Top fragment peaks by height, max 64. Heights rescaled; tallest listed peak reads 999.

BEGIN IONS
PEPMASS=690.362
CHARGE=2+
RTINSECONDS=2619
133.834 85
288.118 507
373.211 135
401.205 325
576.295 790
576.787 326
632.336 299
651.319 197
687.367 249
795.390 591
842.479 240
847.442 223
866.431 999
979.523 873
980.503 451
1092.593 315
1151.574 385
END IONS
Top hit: TGEIIAYSEGAIR (90%)
Formula: C60H98N16O21 | Calculated monoisotopic mass: 1378.7092 Da | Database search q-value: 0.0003 | Source protein: ER membrane protein complex subunit 6 (EMC6, Q9VBZ8) | Location: 11-23
Fragment annotation:
m/z 866.43: y8
m/z 979.52: y9
m/z 795.39: y7
m/z 288.12: b3
m/z 401.21: b4
m/z 1092.59: y10
m/z 632.34: y6

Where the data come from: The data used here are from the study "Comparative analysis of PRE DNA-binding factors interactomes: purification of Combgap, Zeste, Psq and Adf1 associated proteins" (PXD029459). In terms of species, the sample is from Drosophila melanogaster. Sample details: strain: S2 cells; material: nuclear extract; extract: immunoprecipitation eluate. Enzyme: trypsin. Instrument | Orbitrap Fusion Lumos.